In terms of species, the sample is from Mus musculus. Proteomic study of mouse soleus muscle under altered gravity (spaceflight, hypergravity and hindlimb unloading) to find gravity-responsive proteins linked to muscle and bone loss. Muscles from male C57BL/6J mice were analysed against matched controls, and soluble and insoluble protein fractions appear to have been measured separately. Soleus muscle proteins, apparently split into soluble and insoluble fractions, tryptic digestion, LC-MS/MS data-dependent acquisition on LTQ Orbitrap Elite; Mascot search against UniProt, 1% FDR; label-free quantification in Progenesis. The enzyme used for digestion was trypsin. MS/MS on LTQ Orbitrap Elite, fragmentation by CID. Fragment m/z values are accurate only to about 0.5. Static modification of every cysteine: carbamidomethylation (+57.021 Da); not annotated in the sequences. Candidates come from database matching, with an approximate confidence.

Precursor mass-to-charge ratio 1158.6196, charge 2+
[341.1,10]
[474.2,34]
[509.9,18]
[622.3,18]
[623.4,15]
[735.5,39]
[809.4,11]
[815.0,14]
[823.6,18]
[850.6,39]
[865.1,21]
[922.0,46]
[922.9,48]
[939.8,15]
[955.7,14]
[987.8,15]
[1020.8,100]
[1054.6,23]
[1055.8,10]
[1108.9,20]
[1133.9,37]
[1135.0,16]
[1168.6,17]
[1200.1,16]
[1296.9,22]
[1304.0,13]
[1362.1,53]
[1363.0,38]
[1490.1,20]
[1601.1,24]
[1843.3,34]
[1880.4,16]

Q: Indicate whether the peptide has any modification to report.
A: Negative.

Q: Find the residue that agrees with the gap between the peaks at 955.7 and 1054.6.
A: It works out to 98.9, which fits valine (V) (residue mass 99.1).

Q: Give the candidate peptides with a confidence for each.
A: AMGVDPQQKVELGIDLLAYGAK (0.99)

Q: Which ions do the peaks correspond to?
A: 474.2 [b5] | 622.3 [y6] | 735.5 [y7] | 809.4 [b8-H2O or y15++] | 850.6 [y8] | 922.0 [y17++] | 955.7 [b9] | 1020.8 [y10] | 1054.6 [b10] | 1133.9 [y11] | 1135.0 [y11 M+1] | 1296.9 [b12] | 1362.1 [y13] | 1363.0 [y13 M+1] | 1490.1 [y14] | 1601.1 [y15-NH3] | 1843.3 [y17]

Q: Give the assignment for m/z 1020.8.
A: The peak at m/z 1020.8 belongs to y10, i.e. the last 10 residues (GIDLLAYGAK), charge 1+.